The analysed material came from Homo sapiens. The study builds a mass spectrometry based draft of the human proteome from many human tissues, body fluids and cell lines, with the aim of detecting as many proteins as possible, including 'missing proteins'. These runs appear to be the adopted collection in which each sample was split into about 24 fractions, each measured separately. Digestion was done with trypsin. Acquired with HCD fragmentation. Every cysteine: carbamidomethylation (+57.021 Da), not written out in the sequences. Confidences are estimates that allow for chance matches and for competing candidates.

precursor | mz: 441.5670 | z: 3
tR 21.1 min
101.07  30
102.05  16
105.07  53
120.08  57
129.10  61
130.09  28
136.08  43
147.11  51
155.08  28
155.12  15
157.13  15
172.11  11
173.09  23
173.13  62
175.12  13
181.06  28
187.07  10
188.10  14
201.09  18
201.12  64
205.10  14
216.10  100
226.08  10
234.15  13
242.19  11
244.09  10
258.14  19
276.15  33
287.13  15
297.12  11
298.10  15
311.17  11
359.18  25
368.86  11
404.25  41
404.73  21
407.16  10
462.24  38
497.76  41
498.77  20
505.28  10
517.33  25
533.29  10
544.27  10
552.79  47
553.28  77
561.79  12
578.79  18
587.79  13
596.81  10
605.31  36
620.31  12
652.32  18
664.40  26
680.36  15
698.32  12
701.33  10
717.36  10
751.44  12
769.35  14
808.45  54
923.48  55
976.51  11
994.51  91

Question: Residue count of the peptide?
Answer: 12 residues long.

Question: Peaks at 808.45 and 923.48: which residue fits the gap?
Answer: The residue matching the gap of 115.03 is aspartate (D), residue mass 115.03.

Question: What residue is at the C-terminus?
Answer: Lysine [K].

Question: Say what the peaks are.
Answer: 147.11 = y1 +K, 276.15 = y2 +E, 404.25 = y3 +K, 517.33 = y4 +L, 664.40 = y5 +F, 751.44 = y6 +S, 808.45 = y7 +G, 404.73 = y7++, 923.48 = y8 +D, 462.24 = y8++, 994.51 = y9 +A, 497.76 = y9++, 561.79 = y10++ +Q, 605.31 = y11++ +S, 201.12 = b2 +LS, 129.10 = y1-H2O, 130.09 = y1-NH3, 258.14 = y2-H2O, 976.51 = y9-H2O, 552.79 = y10-H2O++, 553.28 = y10-NH3++, 311.17 = b3-H2O, 173.13 = a2, 187.07 = int(AD), 188.10 = int(SQ-CO), 216.10 = int(SQ), 242.19 = int(LK), 244.09 = int(ADG), 287.13 = int(SQA), 101.07 = imm(Q), 102.05 = imm(E), 120.08 = imm(F)

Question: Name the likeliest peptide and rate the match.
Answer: LSQADGSFLKEK
Match probability: 99%
Other possibilities: none

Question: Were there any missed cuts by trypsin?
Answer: The enzyme failed to cut after K10, giving a count of 1.

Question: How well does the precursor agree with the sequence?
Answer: Using the theoretical m/z of 441.5699, one obtains an error of -6.5 ppm.